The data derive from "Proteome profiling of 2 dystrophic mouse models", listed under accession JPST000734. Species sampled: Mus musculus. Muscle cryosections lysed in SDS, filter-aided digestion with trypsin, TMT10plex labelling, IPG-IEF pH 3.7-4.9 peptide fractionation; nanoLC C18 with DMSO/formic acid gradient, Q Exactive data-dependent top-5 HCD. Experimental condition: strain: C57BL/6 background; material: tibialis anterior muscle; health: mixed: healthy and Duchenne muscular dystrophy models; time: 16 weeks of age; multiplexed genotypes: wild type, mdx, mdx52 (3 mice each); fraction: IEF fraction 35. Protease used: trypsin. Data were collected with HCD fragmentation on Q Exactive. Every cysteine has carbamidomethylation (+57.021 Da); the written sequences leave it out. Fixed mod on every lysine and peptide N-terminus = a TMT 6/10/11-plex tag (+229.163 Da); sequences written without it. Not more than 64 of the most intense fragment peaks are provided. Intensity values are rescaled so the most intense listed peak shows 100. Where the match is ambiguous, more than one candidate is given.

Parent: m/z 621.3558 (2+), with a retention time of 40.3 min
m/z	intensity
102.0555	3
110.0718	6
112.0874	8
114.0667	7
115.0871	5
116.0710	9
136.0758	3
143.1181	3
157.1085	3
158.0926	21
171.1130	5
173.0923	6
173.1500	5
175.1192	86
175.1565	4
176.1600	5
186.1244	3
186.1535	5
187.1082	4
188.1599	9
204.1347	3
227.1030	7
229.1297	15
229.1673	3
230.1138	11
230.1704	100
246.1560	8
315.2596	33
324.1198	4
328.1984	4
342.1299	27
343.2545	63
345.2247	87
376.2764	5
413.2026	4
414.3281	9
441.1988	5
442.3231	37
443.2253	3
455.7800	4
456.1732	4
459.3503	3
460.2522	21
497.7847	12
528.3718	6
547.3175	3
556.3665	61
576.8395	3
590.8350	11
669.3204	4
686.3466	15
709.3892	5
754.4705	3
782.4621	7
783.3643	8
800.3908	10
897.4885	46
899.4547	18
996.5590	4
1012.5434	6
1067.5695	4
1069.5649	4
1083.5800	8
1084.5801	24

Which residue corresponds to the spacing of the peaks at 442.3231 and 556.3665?
Spacing 114.0434 -> asparagine (N), residue mass 114.0429.

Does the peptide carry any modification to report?
No modifications to list.

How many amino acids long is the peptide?
A total of 9 residues.

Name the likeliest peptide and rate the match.
LVNPEDVAR (0.99)

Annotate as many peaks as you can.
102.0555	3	imm(E)
110.0718	6	unassigned
112.0874	8	imm(R-NH3)
114.0667	7	unassigned
115.0871	5	unassigned
116.0710	9	unassigned
136.0758	3	unassigned
143.1181	3	internal-VA-CO
157.1085	3	y1-H2O
158.0926	21	y1-NH3
171.1130	5	internal-VA
173.0923	6	unassigned
173.1500	5	unassigned
175.1192	86	y1
175.1565	4	unassigned
176.1600	5	unassigned
186.1244	3	unassigned
186.1535	5	unassigned
187.1082	4	unassigned
188.1599	9	unassigned
204.1347	3	unassigned
227.1030	7	internal-PE
229.1297	15	y2-NH3
229.1673	3	unassigned
230.1138	11	unassigned
230.1704	100	cleaved tag
246.1560	8	y2
315.2596	33	a1
324.1198	4	internal-PED-H2O
328.1984	4	y3-NH3
342.1299	27	internal-PED
343.2545	63	b1
345.2247	87	y3
376.2764	5	unassigned
413.2026	4	unassigned
414.3281	9	a2
441.1988	5	internal-PEDV
442.3231	37	b2
443.2253	3	y4-NH3
455.7800	4	unassigned
456.1732	4	internal-NPED
459.3503	3	unassigned
460.2522	21	y4
497.7847	12	unassigned
528.3718	6	a3
547.3175	3	unassigned
556.3665	61	b3
576.8395	3	unassigned
590.8350	11	unassigned
669.3204	4	y6-NH3
686.3466	15	y6
709.3892	5	unassigned
754.4705	3	a5
782.4621	7	b5
783.3643	8	y7-NH3
800.3908	10	y7
897.4885	46	b6
899.4547	18	y8
996.5590	4	b7
1012.5434	6	unassigned
1067.5695	4	unassigned
1069.5649	4	unassigned
1083.5800	8	unassigned
1084.5801	24	unassigned

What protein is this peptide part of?
Heat shock 70 kDa protein 14 (Hspa14, Q99M31), residues 110 to 118.

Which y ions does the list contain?
y1, y2, y3, y4, y6, y7 and y8.